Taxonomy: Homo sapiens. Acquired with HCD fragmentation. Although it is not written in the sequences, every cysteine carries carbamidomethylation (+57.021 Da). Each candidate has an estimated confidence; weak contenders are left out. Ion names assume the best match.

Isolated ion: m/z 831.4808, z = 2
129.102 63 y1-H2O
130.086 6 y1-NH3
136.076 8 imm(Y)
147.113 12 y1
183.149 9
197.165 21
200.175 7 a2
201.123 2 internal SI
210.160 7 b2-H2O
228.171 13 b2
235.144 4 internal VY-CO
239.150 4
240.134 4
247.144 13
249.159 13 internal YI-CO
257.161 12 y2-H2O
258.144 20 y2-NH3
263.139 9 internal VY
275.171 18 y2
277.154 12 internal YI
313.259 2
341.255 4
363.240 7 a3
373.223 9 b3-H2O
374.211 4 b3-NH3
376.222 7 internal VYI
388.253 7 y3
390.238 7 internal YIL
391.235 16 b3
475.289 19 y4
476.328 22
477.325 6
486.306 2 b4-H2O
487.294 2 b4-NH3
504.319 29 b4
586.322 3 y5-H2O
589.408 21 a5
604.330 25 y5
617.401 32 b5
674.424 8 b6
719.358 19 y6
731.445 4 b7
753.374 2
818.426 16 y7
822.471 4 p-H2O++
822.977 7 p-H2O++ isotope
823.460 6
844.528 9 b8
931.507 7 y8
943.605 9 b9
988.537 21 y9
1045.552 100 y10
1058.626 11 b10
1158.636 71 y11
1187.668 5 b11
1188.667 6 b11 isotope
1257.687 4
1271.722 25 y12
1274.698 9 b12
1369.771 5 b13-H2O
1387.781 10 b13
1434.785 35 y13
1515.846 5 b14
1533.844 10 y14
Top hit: KVYILGGLVDESIQK (99%)
Formula: C76H128N18O23 | Precursor error: +4.3 ppm